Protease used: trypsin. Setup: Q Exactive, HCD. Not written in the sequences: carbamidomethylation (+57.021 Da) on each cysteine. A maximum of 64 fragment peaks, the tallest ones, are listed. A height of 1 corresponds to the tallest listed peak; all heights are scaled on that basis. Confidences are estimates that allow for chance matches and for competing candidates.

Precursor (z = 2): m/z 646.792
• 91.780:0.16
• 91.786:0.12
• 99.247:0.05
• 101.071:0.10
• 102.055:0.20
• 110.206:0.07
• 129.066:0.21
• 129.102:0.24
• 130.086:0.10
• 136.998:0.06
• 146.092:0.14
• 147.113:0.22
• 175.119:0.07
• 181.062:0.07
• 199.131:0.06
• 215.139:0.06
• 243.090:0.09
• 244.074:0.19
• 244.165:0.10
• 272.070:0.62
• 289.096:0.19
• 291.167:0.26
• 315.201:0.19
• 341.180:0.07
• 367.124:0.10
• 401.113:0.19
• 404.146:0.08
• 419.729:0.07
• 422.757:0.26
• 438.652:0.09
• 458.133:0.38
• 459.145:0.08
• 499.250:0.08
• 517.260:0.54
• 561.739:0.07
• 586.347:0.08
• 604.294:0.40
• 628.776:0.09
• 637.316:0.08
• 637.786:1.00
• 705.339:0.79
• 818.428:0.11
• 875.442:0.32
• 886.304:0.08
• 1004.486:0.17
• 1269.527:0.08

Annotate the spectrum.
- 147.113: y1
- 291.167: y3
- 517.260: y5
- 604.294: y6
- 705.339: y7
- 818.428: y8
- 875.442: y9
- 1004.486: y10
- 289.096: b2
- 129.102: y1-H2O
- 130.086: y1-NH3
- 499.250: y5-H2O
- 272.070: b2-NH3
- 401.113: b3-NH3
- 458.133: b4-NH3
- 101.071: a1
- 637.786: prec-H2O(2+)
- 215.139: IT internal
- 102.055: imm. E

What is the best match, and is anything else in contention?
QCEGITSPEGSK 99%

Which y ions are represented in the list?
y1, y3, y5, y6, y7, y8, y9 and y10.

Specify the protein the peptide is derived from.
Protein phosphatase methylesterase 1 (Ppme1, Q8BVQ5), residues 237 to 248.

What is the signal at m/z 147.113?
Peak m/z 147.113 -> y1: the last residue (K), charge 1+.